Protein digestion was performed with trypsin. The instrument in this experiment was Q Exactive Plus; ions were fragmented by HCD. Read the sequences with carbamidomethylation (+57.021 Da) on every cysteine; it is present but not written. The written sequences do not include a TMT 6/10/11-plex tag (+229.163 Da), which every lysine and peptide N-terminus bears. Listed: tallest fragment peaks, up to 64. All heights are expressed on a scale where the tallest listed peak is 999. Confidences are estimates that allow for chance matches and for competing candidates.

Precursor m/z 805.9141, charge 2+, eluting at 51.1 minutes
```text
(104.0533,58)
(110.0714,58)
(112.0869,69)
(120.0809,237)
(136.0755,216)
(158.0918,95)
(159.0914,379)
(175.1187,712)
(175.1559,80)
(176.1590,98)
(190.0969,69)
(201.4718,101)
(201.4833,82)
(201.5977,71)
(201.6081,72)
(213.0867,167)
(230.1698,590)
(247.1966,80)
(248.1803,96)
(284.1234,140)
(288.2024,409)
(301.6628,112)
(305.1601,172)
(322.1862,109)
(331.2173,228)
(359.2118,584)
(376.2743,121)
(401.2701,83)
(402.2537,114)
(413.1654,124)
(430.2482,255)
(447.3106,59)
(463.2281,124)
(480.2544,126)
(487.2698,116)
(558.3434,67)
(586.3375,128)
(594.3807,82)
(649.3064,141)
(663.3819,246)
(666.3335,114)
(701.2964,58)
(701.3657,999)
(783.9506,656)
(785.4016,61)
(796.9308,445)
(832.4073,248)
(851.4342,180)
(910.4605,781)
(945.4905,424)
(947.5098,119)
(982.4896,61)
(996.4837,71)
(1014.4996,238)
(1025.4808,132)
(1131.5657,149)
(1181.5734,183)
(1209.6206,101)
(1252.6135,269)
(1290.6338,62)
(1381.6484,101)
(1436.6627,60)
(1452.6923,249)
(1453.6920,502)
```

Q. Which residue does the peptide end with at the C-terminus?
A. Arginine (R)

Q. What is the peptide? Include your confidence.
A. EAGVDMLWGTFR
Assignment confidence: 99%
Other contenders: nothing close

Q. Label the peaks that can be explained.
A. 104.05 -> Imm-M | 112.09 -> Imm-R-NH3 | 120.08 -> Imm-F | 158.09 -> y1-NH3+ | 159.09 -> Imm-W | 175.12 -> y1+ | 230.17 -> intact tag | 305.16 -> y2-NH3+ | 322.19 -> y2+ | 331.22 -> a1+ | 359.21 -> b1+ | 402.25 -> a2+ | 430.25 -> b2+ | 463.23 -> y4-NH3+ | 480.25 -> y4+ | 487.27 -> b3+ | 558.34 -> a4+ | 586.34 -> b4+ | 649.31 -> y5-NH3+ | 666.33 -> y5+ | 701.37 -> b5+ | 832.41 -> b6+ | 910.46 -> y7+ | 945.49 -> b7+ | 1025.48 -> y8+ | 1131.57 -> b8+ | 1181.57 -> y10+ | 1252.61 -> y11+

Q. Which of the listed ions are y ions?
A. y1, y2, y4, y5, y7, y8, y10 and y11.

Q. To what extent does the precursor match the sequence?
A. Calculated m/z 805.9136 implies an error of +0.7 ppm.

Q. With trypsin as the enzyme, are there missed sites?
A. Zero missed sites.